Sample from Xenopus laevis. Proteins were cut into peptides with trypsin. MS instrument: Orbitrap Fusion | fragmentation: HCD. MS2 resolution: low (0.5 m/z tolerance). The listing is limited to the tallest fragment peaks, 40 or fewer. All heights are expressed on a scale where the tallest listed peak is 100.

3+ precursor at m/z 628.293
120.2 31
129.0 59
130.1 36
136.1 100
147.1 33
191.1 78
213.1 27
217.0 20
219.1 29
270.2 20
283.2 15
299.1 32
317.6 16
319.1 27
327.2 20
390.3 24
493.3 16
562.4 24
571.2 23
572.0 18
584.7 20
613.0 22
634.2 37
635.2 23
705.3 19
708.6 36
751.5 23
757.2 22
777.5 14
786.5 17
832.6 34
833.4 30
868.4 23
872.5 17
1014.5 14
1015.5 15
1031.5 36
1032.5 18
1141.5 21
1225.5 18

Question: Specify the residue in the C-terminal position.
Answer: Lysine, symbol K.

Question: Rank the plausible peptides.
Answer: AFYYLGHYYSEVAGDK - 0.99

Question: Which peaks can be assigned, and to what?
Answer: imm. F 120.2; y1-H2O 129.0; imm. Y 136.1; y1 147.1; a2 191.1; b2 219.1; y3 319.1; y4 390.3; y10++ 584.7; y7 705.3; y13++ 751.5; y14++ 832.6; y8 868.4; b8 1015.5; y9 1031.5; y9 isotope 1032.5; y11 1225.5

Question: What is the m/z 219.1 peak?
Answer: Peak at m/z 219.1, assigned b2: the first 2 residues (AF), charge 1+.